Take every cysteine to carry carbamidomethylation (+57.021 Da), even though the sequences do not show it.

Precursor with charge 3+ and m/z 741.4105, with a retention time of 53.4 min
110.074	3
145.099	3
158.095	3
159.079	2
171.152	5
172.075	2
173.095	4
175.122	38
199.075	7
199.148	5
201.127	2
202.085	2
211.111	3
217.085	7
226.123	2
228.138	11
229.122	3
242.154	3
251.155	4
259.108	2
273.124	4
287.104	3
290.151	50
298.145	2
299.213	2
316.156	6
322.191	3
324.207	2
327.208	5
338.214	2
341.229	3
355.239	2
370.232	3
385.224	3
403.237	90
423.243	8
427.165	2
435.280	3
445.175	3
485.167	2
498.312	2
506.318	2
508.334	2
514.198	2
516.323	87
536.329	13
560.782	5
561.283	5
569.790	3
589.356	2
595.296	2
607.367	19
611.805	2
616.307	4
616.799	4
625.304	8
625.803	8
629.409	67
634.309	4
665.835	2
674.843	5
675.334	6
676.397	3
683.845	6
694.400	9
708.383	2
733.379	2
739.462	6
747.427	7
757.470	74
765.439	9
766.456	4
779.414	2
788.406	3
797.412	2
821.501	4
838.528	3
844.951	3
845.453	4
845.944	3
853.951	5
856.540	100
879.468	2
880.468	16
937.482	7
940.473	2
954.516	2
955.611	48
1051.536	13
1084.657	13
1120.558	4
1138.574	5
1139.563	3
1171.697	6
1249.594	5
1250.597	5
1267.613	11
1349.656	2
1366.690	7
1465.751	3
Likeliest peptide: TALHLASAN(deam)GNSEVVKLLLDR [99%]
Modifications: deamidation on N9
Error: +1.4 ppm
Explained intensity: 64%
Bond coverage: 18 of 20
Neutral mass: 2221.210 Da
Residues whose order the peaks leave open: T1-A2, L3-H4
Peak annotations:
110.074 imm H
145.099 a2
158.095 y1-NH3
159.079 int. AS
171.152 int. VV-CO
172.075 int. GN
173.095 b2
175.122 y1
199.075 int. SE-H2O
199.148 int. VV
201.127 int. EV-CO
202.085 int. NS
211.111 int. EV-H2O
217.085 int. SE
229.122 int. EV
251.155 int. LH
259.108 int. GNS
273.124 y2-NH3
287.104 int. N(deam)GN
290.151 y2
298.145 int. SEV-H2O
316.156 int. SEV
322.191 int. ALH
385.224 y3-H2O
403.237 y3
423.243 b4
435.280 int. ALHL
498.312 y4-H2O
508.334 a5
516.323 y4
536.329 b5
560.782 b12-H2O++
561.283 b12-H2O++ isotope
569.790 b12++
589.356 b6-H2O
607.367 b6
625.304 b13-H2O++
625.803 b13-NH3++
629.409 y5
634.309 b13++
674.843 b14-H2O++
675.334 b14-NH3++
683.845 b14++
694.400 b7
733.379 b15++
747.427 b8-H2O
765.439 b8
845.453 b17-NH3++
880.468 b9
937.482 b10
1051.536 b11
1120.558 b12-H2O
1138.574 b12
1249.594 b13-H2O
1250.597 b13-NH3
1267.613 b13
1349.656 b14-NH3
1366.690 b14
1465.751 b15

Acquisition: Origin (species): Homo sapiens. Proteins were subjected to digestion with trypsin. Note that fragmentation was by HCD.